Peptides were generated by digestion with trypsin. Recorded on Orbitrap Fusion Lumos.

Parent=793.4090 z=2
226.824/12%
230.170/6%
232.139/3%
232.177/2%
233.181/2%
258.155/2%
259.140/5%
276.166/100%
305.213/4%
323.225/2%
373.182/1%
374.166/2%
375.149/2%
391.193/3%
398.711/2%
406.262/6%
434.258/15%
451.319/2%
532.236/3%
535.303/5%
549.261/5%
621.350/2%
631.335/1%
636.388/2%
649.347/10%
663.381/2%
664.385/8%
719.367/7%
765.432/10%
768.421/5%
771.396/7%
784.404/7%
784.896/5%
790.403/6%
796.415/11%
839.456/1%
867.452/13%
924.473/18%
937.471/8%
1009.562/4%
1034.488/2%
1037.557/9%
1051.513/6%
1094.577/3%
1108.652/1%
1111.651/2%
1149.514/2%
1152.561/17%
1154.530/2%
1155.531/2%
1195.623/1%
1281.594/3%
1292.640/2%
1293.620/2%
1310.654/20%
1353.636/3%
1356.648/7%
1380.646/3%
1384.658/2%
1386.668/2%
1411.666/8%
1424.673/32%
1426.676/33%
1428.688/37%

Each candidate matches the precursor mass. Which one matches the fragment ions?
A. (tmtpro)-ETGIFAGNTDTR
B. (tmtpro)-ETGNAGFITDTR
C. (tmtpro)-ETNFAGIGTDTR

Choose C, (tmtpro)-ETNFAGIGTDTR. The number of matched b and y ions is 9 for A, 9 for B and 18 for C.

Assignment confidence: near certain
Annotated peaks:
y_2-H2O	258.155
y_2-NH3	259.140
y_2	276.166
tag ion	305.213
y_3-H2O	373.182
y_3-NH3	374.166
int GTDT	375.149
y_3	391.193
a_1	406.262
b_1	434.258
y_5-NH3	532.236
b_2	535.303
y_5	549.261
a_3	621.350
b_3-H2O	631.335
b_3	649.347
y_7	719.367
a_4	768.421
parent-H2O²⁺	784.404
parent-NH3²⁺	784.896
y_8	790.403
b_4	796.415
a_5	839.456
b_5	867.452
b_6	924.473
y_9	937.471
a_7	1009.562
y_10-NH3	1034.488
b_7	1037.557
y_10	1051.513
b_8	1094.577
y_11	1152.561
b_9	1195.623
b_10-H2O	1292.640
b_10-NH3	1293.620
b_10	1310.654